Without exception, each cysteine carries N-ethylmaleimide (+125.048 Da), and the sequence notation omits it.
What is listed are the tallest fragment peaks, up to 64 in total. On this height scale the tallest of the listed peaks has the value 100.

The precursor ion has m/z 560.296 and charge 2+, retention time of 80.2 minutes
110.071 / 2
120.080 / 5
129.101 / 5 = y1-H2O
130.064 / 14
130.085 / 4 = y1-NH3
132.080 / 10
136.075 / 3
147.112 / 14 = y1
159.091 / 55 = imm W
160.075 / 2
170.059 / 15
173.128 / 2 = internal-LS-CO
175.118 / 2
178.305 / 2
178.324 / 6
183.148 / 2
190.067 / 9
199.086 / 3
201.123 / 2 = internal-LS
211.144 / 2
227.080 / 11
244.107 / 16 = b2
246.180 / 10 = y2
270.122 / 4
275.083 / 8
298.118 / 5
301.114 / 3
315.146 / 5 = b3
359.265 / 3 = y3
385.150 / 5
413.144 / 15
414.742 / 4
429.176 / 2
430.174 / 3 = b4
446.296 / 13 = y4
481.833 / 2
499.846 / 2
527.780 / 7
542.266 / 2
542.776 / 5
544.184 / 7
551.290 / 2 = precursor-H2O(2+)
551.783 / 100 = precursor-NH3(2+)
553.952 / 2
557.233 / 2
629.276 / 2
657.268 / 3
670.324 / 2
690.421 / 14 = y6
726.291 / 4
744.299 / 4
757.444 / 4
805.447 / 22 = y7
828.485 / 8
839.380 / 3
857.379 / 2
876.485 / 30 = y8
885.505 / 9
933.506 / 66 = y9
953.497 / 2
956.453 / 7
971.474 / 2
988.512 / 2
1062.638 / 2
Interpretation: WGADMLSIVK - 99%
Molecular formula: C51H82N12O14S
Monoisotopic mass: 1118.5794 Da
Explained intensity: 63%
Backbone bonds with an ion: 8 of 9
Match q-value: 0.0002
Measured neutral mass: 1118.577 Da
Peptide ends: one end was not made by the enzyme

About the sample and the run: The study's record names Yarrowia lipolytica and Rhodotorula toruloides. Experimental condition: strain: IFO0880; material: cells; method: label-free data-dependent acquisition, Orbitrap Fusion Lumos. Proteolysis was carried out with trypsin. Fragment ions were generated by HCD.